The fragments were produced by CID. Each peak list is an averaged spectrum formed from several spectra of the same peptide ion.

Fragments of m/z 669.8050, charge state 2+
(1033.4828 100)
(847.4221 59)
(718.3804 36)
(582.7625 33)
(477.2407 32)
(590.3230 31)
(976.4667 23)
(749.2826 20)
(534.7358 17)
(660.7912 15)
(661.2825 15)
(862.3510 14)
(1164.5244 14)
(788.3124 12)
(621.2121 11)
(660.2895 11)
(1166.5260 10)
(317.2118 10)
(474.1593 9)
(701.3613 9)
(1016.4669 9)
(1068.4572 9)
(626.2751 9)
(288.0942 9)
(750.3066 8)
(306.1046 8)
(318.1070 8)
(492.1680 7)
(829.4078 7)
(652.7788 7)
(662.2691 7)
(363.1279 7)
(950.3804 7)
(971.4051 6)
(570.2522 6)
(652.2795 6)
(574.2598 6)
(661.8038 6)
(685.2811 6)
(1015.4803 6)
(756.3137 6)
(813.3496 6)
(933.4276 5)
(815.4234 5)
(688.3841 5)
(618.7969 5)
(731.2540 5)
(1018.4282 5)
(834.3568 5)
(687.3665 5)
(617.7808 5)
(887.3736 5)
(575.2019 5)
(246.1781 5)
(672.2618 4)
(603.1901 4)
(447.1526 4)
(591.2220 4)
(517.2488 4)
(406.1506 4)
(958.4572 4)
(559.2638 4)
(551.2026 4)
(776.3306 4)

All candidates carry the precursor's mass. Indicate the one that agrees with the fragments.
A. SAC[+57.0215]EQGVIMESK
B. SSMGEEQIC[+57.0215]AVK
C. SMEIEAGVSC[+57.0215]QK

SSMGEEQIC[+57.0215]AVK, labeled B.

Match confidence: high, 99%
Ions assigned:
246.1781 y2
317.2118 y3
477.2407 y4
590.3230 y5
718.3804 y6
847.4221 y7
976.4667 y8
1033.4828 y9
517.2488 y9 2+
1164.5244 y10
582.7625 y10 2+
626.2751 y11 2+
306.1046 b3
363.1279 b4
492.1680 b5
621.2121 b6
862.3510 b8
701.3613 y6-NH3
829.4078 y7-H2O
958.4572 y8-H2O
1015.4803 y9-H2O
1016.4669 y9-NH3
574.2598 y10-NH3 2+
288.0942 b3-H2O
474.1593 b5-H2O
603.1901 b6-H2O
731.2540 b7-H2O
834.3568 a8
660.7912 parent-H2O 2+
661.2825 parent-NH3 2+
318.1070 internal MGE
447.1526 internal MGEE